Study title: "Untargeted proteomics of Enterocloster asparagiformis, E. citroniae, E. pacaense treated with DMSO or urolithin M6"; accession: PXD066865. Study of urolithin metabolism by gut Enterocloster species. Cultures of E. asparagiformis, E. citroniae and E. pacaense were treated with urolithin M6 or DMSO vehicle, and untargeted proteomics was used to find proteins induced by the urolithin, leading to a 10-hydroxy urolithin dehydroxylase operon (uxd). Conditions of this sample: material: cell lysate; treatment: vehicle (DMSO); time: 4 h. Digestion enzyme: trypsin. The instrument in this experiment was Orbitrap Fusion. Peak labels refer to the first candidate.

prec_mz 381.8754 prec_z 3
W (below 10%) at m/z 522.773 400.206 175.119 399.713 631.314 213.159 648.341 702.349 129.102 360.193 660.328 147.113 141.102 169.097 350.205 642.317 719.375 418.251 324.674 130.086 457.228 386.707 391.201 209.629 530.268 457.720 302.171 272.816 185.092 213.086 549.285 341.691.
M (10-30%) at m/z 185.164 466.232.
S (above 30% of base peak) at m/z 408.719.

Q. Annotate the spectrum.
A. 175.119 [y1 +R], 418.251 [y3 +SR], 209.629 [y3++], 648.341 [y5 +TE], 324.674 [y5++], 719.375 [y6 +A], 360.193 [y6++], 408.719 [y7++ +P], 272.816 [y7+++], 466.232 [y8++ +D], 522.773 [y9++ +L], 213.159 [b2 +VL], 530.268 [y4-NH3], 631.314 [y5-NH3], 702.349 [y6-NH3], 399.713 [y7-H2O++], 400.206 [y7-NH3++], 457.228 [y8-H2O++], 457.720 [y8-NH3++], 185.164 [a2], 141.102 [int. PA-CO], 169.097 [int. PA], 185.092 [int. DP-CO], 213.086 [int. DP], 642.317 [int. PATESR]

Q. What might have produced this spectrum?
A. VLDPATESRR
Probability correct: 99%